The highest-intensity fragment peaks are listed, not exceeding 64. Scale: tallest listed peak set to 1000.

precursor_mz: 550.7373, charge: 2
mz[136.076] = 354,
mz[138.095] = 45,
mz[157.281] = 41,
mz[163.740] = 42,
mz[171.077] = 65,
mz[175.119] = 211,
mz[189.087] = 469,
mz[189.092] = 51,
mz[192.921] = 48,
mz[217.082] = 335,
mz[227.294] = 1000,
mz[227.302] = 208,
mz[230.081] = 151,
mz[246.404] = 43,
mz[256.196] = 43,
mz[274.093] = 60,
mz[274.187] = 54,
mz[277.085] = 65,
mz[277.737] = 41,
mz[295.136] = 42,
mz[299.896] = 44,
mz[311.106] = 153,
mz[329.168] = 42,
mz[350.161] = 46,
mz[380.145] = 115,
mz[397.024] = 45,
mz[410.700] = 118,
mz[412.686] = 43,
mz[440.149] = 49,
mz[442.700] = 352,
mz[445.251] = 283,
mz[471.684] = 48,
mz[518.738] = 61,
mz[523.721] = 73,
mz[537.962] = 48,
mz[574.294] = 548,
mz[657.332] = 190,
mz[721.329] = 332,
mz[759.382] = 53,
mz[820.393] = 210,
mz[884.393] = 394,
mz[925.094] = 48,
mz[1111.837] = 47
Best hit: SEYM(ox)EGNVR
ID confidence: almost certain
Molecular formula: C44H69N13O18S; Calculated mass: 1099.4604 Da; Error: -0.3 ppm; Bonds covered: 6 of 8; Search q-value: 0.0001; Order not shown by the fragments: S1-E2, G6-N7
Annotation: 136.076 Imm-Y; 175.119 y1; 189.087 a2; 217.082 b2; 274.187 y2; 277.085 int. M(ox)E; 311.106 int. YM(ox); 380.145 b3; 410.700 y7-CH4SO++; 440.149 int. EYM(ox); 442.700 y7++; 445.251 y4; 518.738 parent-CH4SO++; 574.294 y5; 657.332 y6-CH4SO; 721.329 y6; 820.393 y7-CH4SO; 884.393 y7

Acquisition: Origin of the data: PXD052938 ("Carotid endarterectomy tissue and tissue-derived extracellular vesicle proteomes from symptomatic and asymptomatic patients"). This sample is of Homo sapiens origin. The sample was digested using trypsin. Fragmentation: HCD; instrument: Orbitrap Exploris 480.